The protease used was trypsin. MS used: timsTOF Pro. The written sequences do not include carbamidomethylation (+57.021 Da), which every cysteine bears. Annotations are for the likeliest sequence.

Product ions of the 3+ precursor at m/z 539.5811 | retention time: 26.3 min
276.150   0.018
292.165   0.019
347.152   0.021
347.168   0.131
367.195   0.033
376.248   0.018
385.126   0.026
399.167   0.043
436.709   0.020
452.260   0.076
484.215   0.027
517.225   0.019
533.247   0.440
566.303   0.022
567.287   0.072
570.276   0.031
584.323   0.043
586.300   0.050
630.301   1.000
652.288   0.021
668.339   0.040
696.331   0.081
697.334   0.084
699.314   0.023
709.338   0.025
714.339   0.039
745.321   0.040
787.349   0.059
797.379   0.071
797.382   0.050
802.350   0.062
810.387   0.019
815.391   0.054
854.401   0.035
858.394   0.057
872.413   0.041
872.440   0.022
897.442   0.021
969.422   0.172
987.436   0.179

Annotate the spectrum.
347.168 -> y3 +DGR | 533.247 -> y4 +W | 630.301 -> y5 +P | 745.321 -> y6 +D | 802.350 -> y7 +G | 652.288 -> y11++ | 714.339 -> b6 | 815.391 -> b7 +T | 872.413 -> b8 +G | 436.709 -> b8++ | 987.436 -> b9 +D | 452.260 -> b4-H2O | 567.287 -> b5-H2O | 696.331 -> b6-H2O | 797.379 -> b7-H2O | 854.401 -> b8-H2O | 969.422 -> b9-H2O | 399.167 -> int DPW

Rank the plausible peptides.
EALRDETGDPWDGR
Confidence: 0.99

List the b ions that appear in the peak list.
b6, b7, b8 and b9.

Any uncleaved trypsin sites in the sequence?
The count is 1, after R4.

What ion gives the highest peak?
The ion y5 accounts for m/z 630.301: the last 5 residues (PWDGR), charge 1+.

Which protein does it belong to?
Quinol cytochrome oxidase polypeptide I (qoxB, A0A0H3C8Y3), residues 532 to 545.